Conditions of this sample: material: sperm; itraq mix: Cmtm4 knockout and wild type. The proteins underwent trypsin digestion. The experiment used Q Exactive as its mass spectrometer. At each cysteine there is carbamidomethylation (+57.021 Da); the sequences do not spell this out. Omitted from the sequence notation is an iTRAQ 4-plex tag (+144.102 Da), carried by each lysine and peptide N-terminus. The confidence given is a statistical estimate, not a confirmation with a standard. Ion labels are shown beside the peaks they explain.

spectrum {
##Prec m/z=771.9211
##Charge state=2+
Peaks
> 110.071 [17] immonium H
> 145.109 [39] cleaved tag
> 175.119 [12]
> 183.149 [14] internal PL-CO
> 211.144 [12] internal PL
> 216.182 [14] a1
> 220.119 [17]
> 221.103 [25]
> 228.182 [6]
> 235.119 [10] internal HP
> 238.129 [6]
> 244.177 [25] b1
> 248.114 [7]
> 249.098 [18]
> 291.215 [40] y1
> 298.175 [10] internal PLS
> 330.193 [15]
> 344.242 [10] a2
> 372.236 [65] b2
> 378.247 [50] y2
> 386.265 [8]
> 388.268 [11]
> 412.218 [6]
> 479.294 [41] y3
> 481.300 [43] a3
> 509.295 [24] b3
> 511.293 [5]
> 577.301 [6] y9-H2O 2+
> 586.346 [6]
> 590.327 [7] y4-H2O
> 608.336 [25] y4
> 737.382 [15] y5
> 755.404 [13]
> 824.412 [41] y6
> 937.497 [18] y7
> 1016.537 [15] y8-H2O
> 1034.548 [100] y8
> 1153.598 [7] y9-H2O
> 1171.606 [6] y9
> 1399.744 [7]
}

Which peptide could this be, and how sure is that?
VQHPLSEETSK
Estimated confidence: 99%

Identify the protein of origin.
Fibrous sheath CABYR-binding protein (Fscb, A1EGX6), residues 385 to 395.

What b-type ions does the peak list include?
b1, b2 and b3.

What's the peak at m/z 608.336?
The peak at m/z 608.336 comes from y4, that is, the last 4 residues (ETSK), charge 1+.

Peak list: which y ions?
y1, y2, y3, y4, y5, y6, y7, y8 and y9.